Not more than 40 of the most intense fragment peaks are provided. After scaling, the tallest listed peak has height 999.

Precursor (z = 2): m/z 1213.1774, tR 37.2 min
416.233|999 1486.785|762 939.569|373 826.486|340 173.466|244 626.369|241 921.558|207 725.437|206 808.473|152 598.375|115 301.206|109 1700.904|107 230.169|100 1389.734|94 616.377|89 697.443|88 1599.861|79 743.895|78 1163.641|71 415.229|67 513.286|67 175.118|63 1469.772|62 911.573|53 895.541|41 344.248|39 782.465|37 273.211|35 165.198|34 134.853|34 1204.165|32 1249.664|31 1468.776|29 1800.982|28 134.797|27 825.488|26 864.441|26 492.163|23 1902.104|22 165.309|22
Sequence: [+229.1629]-ADPIVTLPPEFSALESLLQR
P(correct): 0.99
PTMs: a TMT 6/10/11-plex tag on the N-terminus
Theoretical neutral mass: 2424.3467 Da
Error: -2.7 ppm
Protein's organism: Chaetomium thermophilum
Order taken from the database: P9-E10, F11-E15, S16-Q19
Ion assignments:
| m/z | ion |
|---|---|
| 175.118 | y1 |
| 230.169 | tag ion |
| 273.211 | a1 |
| 301.206 | b1 |
| 416.233 | b2 |
| 513.286 | b3 |
| 598.375 | a4 |
| 616.377 | y5 |
| 626.369 | b4 |
| 697.443 | a5 |
| 725.437 | b5 |
| 743.895 | y13 2+ |
| 808.473 | b6-H2O |
| 826.486 | b6 |
| 911.573 | a7 |
| 921.558 | b7-H2O |
| 939.569 | b7 |
| 1163.641 | y10 |
| 1204.165 | precursor-H2O 2+ |
| 1389.734 | y12 |
| 1468.776 | y13-H2O |
| 1469.772 | y13-NH3 |
| 1486.785 | y13 |
| 1599.861 | y14 |
| 1700.904 | y15 |

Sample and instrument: The specimen is from Thermochaetoides thermophila. Sample details: strain: CGMCC 3.17990; material: mycelium; medium: CCM medium; time: 3 days growth; temperature: 30, 50 and 55 °C mixed in one TMT set; fraction: 12. Digest: trypsin. Instrument used: Q Exactive Plus. Fragmentation used: HCD.